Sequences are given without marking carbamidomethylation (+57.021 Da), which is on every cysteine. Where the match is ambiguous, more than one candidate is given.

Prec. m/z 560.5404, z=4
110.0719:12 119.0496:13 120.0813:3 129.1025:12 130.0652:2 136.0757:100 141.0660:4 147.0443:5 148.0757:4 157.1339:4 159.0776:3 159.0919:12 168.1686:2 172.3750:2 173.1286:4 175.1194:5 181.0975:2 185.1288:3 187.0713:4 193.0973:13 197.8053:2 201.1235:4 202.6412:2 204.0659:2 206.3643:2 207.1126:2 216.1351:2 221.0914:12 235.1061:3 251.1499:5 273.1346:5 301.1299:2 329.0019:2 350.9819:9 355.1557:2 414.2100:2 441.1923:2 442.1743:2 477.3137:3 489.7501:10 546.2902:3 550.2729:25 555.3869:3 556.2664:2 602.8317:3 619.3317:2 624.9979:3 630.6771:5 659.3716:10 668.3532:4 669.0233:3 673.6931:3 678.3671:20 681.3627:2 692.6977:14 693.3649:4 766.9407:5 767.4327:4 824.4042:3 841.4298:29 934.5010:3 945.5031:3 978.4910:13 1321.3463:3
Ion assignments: y1 +R 175.12; y4 +FNN 550.27; y5 +K 678.37; y6 +Y 841.43; y7 +H 978.49; y7++ 489.75; y8++ +L 546.29; y9++ +L 602.83; y10++ +I 659.37; y12++ +SK 766.94; y15++ +GNW 945.50; y15+++ 630.68; y16+++ +E 673.69; y17+++ +G 692.70; b2 +YG 221.09; y6-NH3 824.40; a2 193.10; int(GE-CO) 159.08; int(GE) 187.07; int(SK) 216.14; int(LH) 251.15; int(NW-CO) 273.13; int(NW) 301.13; int(LHY) 414.21; immonium H 110.07; immonium F 120.08; immonium Y 136.08; immonium W 159.09
Possible identities:
* YGEGNWSKILLHYKFNNR, 0.99
Molecular formula: C104H151N29O27
Calculated monoisotopic mass: 2238.1334 Da
Bond coverage: 12 of 17
Protein's organism: Homo sapiens

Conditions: Sample species: Homo sapiens. Protease for the digest: trypsin. Fragment ions were generated by HCD.